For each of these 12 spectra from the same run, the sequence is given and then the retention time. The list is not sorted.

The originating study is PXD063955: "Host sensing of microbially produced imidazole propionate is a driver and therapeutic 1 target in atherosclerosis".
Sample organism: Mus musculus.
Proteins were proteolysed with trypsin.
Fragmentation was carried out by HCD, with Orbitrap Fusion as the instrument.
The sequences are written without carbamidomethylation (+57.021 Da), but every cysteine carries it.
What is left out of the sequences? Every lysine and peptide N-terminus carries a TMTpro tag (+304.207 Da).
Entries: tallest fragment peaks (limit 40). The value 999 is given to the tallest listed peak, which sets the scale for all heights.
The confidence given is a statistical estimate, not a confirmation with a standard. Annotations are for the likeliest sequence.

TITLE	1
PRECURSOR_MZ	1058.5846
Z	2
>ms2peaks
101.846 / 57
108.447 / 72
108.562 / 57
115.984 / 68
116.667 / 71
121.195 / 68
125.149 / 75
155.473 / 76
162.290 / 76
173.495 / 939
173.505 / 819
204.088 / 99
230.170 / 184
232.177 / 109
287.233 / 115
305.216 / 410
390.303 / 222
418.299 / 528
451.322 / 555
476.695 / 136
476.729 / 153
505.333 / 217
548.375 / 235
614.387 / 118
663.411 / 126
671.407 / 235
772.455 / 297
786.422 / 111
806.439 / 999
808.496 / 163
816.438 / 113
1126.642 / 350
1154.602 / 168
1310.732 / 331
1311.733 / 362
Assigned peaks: {"451.322": "y1 +K", "614.387": "y2 +Y", "671.407": "y3 +G", "772.455": "y4 +T", "1126.642": "y8", "1310.732": "y10 +PS", "418.299": "b1 +L", "505.333": "b2 +S", "806.439": "b4 +WD", "390.303": "a1", "663.411": "a3", "305.216": "whole tag", "1311.733": "y10+i"}
First choice: LSWDPSPSAVTGYK, 99%
Recorded at 199.6 min

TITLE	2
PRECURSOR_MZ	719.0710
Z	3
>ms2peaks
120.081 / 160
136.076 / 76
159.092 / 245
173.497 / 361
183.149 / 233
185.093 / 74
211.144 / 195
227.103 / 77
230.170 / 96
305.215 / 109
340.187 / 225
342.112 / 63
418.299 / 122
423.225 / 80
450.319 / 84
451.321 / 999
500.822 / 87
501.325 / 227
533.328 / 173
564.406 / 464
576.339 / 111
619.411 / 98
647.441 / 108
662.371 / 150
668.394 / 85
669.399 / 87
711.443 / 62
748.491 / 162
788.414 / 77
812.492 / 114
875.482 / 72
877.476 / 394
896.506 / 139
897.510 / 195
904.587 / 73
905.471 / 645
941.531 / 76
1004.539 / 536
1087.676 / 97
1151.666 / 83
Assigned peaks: {"451.321": "y1 +K", "564.406": "y2 +I", "711.443": "y3 +M[Oxidation]", "812.492": "y4 +T", "941.531": "y5 +E", "1151.666": "y7 +PL", "576.339": "y7^2", "418.299": "b1 +L", "533.328": "b2 +D", "662.371": "b3 +E", "905.471": "b5 +GW", "1004.539": "b6 +V", "647.441": "y3-CH4SO", "748.491": "y4-CH4SO", "1087.676": "y7-CH4SO", "877.476": "a5", "183.149": "internal PL-CO", "211.144": "internal PL", "340.187": "internal PLE", "159.092": "immonium W", "305.215": "whole tag"}
First choice: LDEGWVPLETM[Oxidation]IK, 99%
Recorded at 260.1 min

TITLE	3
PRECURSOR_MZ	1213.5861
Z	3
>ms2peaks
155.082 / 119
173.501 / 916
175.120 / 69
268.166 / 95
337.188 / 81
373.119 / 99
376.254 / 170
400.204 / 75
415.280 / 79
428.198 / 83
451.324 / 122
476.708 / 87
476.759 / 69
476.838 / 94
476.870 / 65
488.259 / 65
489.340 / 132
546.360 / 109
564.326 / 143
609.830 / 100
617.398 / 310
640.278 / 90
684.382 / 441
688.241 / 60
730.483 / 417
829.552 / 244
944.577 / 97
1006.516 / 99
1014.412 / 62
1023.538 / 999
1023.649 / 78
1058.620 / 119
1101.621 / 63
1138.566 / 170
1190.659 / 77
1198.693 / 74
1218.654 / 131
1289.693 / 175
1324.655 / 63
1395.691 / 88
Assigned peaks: {"175.120": "y1 +R", "488.259": "y4 +QNA", "684.382": "y6 +PV", "1023.538": "y9 +PNQ", "1138.566": "y10 +D", "1324.655": "y11 +W", "1395.691": "y12 +A", "376.254": "b1 +A", "489.340": "b2 +L", "546.360": "b3 +G", "617.398": "b4 +A", "730.483": "b5 +L", "829.552": "b6 +V", "944.577": "b7 +D", "1058.620": "b8 +N", "1218.654": "b9 +C", "1289.693": "b10 +A", "1006.516": "y9-NH3", "1190.659": "a9", "155.082": "internal PG", "268.166": "internal PGL", "373.119": "internal CPD", "428.198": "internal PGLC", "640.278": "internal PGLCPD"}
First choice: ALGALVDNCAPGLCPDWEAWDPNQPVQNAR, 99%
Recorded at 299.3 min

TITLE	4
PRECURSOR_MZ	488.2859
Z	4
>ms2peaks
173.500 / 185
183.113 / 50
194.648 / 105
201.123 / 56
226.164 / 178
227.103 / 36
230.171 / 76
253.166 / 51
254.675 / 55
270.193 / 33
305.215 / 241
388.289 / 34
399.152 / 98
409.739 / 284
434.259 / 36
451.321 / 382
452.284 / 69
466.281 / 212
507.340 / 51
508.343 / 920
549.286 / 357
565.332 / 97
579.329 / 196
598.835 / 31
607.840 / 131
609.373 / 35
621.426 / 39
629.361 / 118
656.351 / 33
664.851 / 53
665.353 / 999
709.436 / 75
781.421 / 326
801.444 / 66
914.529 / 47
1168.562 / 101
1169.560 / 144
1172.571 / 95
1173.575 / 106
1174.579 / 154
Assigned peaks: {"451.321": "y1 +K", "226.164": "y1^2", "508.343": "y2 +G", "254.675": "y2^2", "621.426": "y3 +L", "434.259": "b1 +E", "549.286": "b2 +D", "409.739": "b4^2 +LR", "466.281": "b5^2 +L", "579.329": "b7^2 +PE", "607.840": "b8^2 +G", "665.353": "b9^2 +D", "801.444": "b4-NH3", "914.529": "b5-NH3", "598.835": "b8-H2O^2", "656.351": "b9-H2O^2", "227.103": "internal PE", "270.193": "internal LR", "399.152": "internal PEGD", "305.215": "whole tag"}
First choice: EDLRLPEGDLGK, 99%
Recorded at 125.4 min

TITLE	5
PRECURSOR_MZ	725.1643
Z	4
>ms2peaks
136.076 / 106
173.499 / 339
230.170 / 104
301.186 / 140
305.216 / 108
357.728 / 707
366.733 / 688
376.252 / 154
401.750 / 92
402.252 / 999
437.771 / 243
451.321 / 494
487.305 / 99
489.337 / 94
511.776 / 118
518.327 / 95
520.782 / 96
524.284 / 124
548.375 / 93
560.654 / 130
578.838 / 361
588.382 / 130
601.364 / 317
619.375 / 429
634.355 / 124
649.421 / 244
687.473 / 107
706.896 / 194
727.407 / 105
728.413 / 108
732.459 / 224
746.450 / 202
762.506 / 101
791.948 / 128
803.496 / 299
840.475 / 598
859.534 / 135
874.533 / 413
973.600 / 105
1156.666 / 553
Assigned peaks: {"451.321": "y1 +K", "588.382": "y2 +H", "746.450": "y4 +GT", "859.534": "y5 +L", "1156.666": "y8 +PAE", "578.838": "y8^2", "706.896": "y11^2 +GAQ", "791.948": "y13^2 +GL", "840.475": "y14^2 +P", "560.654": "y14^3", "376.252": "b1 +A", "518.327": "b3 +AA", "619.375": "b4 +T", "732.459": "b5 +L", "803.496": "b6 +A", "874.533": "b7 +A", "973.600": "b8 +V", "634.355": "y9-NH3^2", "601.364": "b4-H2O", "524.284": "internal PGLGAQ", "305.216": "whole tag"}
First choice: AAATLAAVSGTPGLGAQPAELGTHK, 99%
Recorded at 169.5 min

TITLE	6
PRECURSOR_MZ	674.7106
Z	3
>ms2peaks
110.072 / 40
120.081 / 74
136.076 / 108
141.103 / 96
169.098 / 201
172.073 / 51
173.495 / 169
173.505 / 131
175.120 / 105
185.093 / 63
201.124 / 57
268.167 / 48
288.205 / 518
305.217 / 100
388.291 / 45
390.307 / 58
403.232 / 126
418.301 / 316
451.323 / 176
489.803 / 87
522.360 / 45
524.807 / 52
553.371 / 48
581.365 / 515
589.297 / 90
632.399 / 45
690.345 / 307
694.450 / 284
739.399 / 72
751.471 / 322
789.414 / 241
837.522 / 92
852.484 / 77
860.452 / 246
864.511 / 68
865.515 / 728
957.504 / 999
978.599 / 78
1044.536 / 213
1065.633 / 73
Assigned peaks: {"175.120": "y1 +R", "288.205": "y2 +L", "403.232": "y3 +D", "589.297": "y5 +AD", "690.345": "y6 +T", "789.414": "y7 +V", "860.452": "y8 +A", "957.504": "y9 +P", "1044.536": "y10 +S", "418.301": "b1 +L", "581.365": "b2 +Y", "694.450": "b3 +I", "751.471": "b4 +G", "865.515": "b5 +N", "978.599": "b6 +L", "1065.633": "b7 +S", "390.307": "a1", "553.371": "a2", "837.522": "a5", "141.103": "internal PA-CO", "169.098": "internal PA", "172.073": "internal GN", "185.093": "internal SP", "201.124": "internal LS", "268.167": "internal PAV", "136.076": "immonium Y", "305.217": "whole tag"}
First choice: LYIGNLSPAVTADDLR, 99%
Recorded at 238.6 min

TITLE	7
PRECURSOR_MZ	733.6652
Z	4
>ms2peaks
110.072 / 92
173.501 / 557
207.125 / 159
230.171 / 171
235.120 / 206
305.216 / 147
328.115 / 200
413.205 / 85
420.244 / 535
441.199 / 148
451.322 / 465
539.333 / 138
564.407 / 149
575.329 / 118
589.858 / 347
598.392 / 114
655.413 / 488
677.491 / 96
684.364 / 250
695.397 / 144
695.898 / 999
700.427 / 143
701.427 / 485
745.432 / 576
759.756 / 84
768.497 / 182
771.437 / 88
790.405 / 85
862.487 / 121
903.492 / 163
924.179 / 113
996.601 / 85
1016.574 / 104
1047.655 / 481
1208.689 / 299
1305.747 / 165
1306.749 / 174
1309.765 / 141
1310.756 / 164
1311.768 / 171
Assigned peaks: {"451.322": "y1 +K", "598.392": "y2 +F", "655.413": "y3 +G", "768.497": "y4 +I", "996.601": "y6 +DL", "1208.689": "y8 +PD", "771.437": "y11^2 +VPH", "420.244": "b1 +D", "539.333": "b5^2", "589.858": "b6^2 +T", "695.898": "b8^2 +PD", "745.432": "b9^2 +V", "862.487": "b11^2 +PH", "575.329": "b11^3", "684.364": "b14^3 +PDD", "759.756": "b16^3 +LI", "207.125": "internal PH-CO", "235.120": "internal PH", "328.115": "internal PDD", "413.205": "internal TPDV", "441.199": "internal PDDL", "110.072": "immonium H", "305.216": "whole tag"}
First choice: DKGPATPDVPHPDDLIGFK, 99%
Probable second peptide in the scan: DPSWIIK (2+), giving y2 564.407, y3 677.491, b4 790.405, b5 903.492, b6 1016.574, y6 1047.655
Recorded at 167.4 min

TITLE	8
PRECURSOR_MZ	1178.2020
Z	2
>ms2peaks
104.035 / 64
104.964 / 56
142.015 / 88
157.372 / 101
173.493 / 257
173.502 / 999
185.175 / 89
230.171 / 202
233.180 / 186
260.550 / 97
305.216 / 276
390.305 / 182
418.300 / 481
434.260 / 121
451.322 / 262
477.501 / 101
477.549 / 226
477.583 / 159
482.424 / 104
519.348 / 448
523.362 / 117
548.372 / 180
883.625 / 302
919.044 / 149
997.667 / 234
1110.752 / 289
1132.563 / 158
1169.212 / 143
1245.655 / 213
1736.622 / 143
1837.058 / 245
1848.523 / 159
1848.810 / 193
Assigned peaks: {"451.322": "y1 +K", "883.625": "y2 +K", "997.667": "y3 +N", "1110.752": "y4 +L", "1837.058": "y10", "919.044": "y10^2", "418.300": "b1 +L", "519.348": "b2 +T", "1132.563": "b7", "1245.655": "b8 +I", "390.305": "a1", "1169.212": "prec-H2O^2", "305.216": "whole tag"}
First choice: LTPEEEEILNKK, 99%
Recorded at 150.0 min

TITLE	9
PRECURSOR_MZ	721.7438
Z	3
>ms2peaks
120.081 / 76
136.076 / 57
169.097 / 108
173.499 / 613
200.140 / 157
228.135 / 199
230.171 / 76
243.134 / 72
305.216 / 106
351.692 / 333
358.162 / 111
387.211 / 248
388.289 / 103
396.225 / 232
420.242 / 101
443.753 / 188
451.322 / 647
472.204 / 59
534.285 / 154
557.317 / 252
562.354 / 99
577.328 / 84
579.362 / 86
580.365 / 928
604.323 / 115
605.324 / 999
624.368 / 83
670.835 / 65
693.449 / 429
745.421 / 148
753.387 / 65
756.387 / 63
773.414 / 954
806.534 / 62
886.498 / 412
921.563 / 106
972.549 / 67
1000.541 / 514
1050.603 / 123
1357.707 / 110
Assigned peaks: {"451.322": "y1 +K", "580.365": "y2 +E", "693.449": "y3 +I", "806.534": "y4 +L", "921.563": "y5 +D", "1050.603": "y6 +E", "420.242": "b1 +D", "534.285": "b2 +N", "605.324": "b3 +A", "773.414": "b5 +PA", "886.498": "b6 +L", "1000.541": "b7 +N", "1357.707": "b10 +IED", "562.354": "y2-H2O", "756.387": "b5-NH3", "577.328": "a3", "745.421": "a5", "972.549": "a7", "169.097": "internal AP", "200.140": "internal LN-CO", "228.135": "internal LN", "243.134": "internal IE", "358.162": "internal IED", "396.225": "internal PALN", "472.204": "internal NIED", "305.216": "whole tag"}
First choice: DNAPALNIEDLIEK, 99%
Recorded at 269.5 min

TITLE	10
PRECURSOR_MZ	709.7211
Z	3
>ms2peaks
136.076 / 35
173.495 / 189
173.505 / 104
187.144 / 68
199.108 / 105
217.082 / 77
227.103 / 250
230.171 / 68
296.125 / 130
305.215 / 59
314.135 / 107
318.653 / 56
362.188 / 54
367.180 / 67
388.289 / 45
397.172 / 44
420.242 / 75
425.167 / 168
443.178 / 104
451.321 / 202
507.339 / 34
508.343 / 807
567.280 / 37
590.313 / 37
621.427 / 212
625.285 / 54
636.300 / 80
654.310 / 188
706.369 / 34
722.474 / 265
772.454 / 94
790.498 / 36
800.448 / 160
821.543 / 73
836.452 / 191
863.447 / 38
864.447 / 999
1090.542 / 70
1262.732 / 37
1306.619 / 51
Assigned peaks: {"451.321": "y1 +K", "508.343": "y2 +G", "621.427": "y3 +L", "722.474": "y4 +T", "821.543": "y5 +V", "420.242": "b1 +D", "567.280": "b2 +M[Oxidation]", "654.310": "b3 +S", "864.447": "b5 +PL", "1090.542": "b7 +PE", "1306.619": "b9 +SE", "590.313": "b3-CH4SO", "636.300": "b3-H2O", "800.448": "b5-CH4SO", "836.452": "a5", "199.108": "internal PE-CO", "217.082": "internal ES", "227.103": "internal PE", "296.125": "internal PES-H2O", "314.135": "internal PES", "443.178": "internal PESE", "305.215": "whole tag"}
First choice: DM[Oxidation]SPLPESEVTLGK, 99%
Recorded at 152.4 min

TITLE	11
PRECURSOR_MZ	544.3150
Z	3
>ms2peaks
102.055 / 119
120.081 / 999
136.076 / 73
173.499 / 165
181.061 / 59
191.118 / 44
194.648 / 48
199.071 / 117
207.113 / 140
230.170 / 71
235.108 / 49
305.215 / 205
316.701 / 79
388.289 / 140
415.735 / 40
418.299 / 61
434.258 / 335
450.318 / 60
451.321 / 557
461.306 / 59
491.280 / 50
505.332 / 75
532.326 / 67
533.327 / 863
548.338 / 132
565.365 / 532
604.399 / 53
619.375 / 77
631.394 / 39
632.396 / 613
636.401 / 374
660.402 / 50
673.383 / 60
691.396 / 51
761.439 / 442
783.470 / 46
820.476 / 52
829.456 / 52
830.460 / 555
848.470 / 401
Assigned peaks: {"451.321": "y1 +K", "565.365": "y2 +N", "636.401": "y3 +A", "783.470": "y4 +F", "434.258": "b1 +E", "533.327": "b2 +V", "632.396": "b3 +V", "761.439": "b4 +E", "848.470": "b5 +S", "548.338": "y2-NH3", "619.375": "y3-NH3", "830.460": "b5-H2O", "505.332": "a2", "604.399": "a3", "820.476": "a5", "207.113": "internal SF-CO", "235.108": "internal SF", "102.055": "immonium E", "120.081": "immonium F", "305.215": "whole tag"}
First choice: EVVESFANK, 99%
Recorded at 120.0 min

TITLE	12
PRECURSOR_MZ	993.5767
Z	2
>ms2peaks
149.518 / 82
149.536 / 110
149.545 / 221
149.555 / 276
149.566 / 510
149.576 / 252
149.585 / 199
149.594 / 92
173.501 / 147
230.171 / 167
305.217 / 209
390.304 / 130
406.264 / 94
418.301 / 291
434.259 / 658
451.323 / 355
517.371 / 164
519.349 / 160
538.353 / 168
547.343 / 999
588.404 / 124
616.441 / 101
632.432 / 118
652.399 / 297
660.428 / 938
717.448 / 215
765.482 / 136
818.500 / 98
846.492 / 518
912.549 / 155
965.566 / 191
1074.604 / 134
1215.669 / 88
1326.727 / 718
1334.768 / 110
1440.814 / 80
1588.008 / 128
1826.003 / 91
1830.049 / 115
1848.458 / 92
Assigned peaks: {"451.323": "y1 +K", "538.353": "y2 +S", "652.399": "y3 +N", "765.482": "y4 +I", "912.549": "y5 +F", "1326.727": "y9", "434.259": "b1 +E", "547.343": "b2 +I", "660.428": "b3 +I", "1074.604": "b7", "1334.768": "b9 +FI", "406.264": "a1", "519.349": "a2", "632.432": "a3", "305.217": "whole tag"}
First choice: EIIPTSEFINSK, 99%
Recorded at 199.9 min